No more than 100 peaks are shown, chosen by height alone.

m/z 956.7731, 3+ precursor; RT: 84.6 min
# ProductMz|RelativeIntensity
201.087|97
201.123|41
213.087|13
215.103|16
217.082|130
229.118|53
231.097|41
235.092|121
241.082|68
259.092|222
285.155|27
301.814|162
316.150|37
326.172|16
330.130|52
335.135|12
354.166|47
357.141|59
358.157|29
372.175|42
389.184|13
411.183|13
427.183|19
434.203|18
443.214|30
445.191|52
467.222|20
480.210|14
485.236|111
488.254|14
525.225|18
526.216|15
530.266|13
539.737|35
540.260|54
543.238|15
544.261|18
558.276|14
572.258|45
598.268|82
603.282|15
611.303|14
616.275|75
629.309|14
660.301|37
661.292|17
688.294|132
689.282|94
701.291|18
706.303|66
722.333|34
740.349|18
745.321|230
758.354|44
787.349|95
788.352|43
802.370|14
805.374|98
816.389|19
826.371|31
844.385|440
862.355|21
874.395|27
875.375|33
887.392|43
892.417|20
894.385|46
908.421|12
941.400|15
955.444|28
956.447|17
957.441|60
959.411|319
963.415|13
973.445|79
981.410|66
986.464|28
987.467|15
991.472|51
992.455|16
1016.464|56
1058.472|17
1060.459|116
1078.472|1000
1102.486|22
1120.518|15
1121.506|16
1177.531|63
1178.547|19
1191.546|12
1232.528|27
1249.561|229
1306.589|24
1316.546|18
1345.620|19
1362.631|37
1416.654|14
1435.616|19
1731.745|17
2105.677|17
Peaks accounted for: 235.092 y2 +DT | 722.333 y6 | 894.385 y8 +GD | 981.410 y9 +S | 1078.472 y10 +P | 539.737 y10(2+) | 1177.531 y11 +V | 1306.589 y12 +E | 1435.616 y13 +E | 259.092 b2 +EE | 372.175 b3 +I | 543.238 b5 +GN | 706.303 b6 +Y | 805.374 b7 +V | 892.417 b8 +S | 991.472 b9 +V | 1120.518 b10 +E | 1249.561 b11 +E | 1362.631 b12 +L | 217.082 y2-H2O | 316.150 y3-H2O | 445.191 y4-H2O | 963.415 y9-H2O | 1060.459 y10-H2O | 745.321 y14-NH3(2+) | 1731.745 y16-NH3 | 241.082 b2-H2O | 354.166 b3-H2O | 411.183 b4-H2O | 525.225 b5-H2O | 526.216 b5-NH3 | 688.294 b6-H2O | 689.282 b6-NH3 | 787.349 b7-H2O | 874.395 b8-H2O | 875.375 b8-NH3 | 973.445 b9-H2O | 1102.486 b10-H2O | 1232.528 b11-NH3 | 1345.620 b12-NH3 | 1416.654 b13-NH3 | 231.097 a2 | 201.087 internal AE | 201.123 internal VE-CO | 215.103 internal VD | 229.118 internal VE | 285.155 internal IGN | 326.172 internal EVP | 330.130 internal AEE | 335.135 internal GNY | 357.141 internal PSGD | 358.157 internal VEE | 389.184 internal KME | 434.203 internal GNYV | 443.214 internal EELA | 485.236 internal PSGDK | 488.254 internal KMEV | 616.275 internal PSGDKM | 788.352 b7-H2O iso1
Top candidate: EEIGNYVSVEELAEEVPSGDKMEVDT 0.99
Calculated mass: 2867.2906 Da | Cleavages seen: 18 of 25 | Protein's organism: Sordaria macrospora | Measured neutral mass: 2867.297 Da

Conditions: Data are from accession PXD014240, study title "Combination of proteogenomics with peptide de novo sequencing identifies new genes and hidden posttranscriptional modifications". The origin of the sample is Sordaria macrospora. Sample conditions: strain: R19027 (wild type); genotype: wild type; genome: PRJNA391581; material: mycelium; time: 7 days; medium: BMM liquid medium; method: trypsin digestion, pH 8. Proteolysis: trypsin.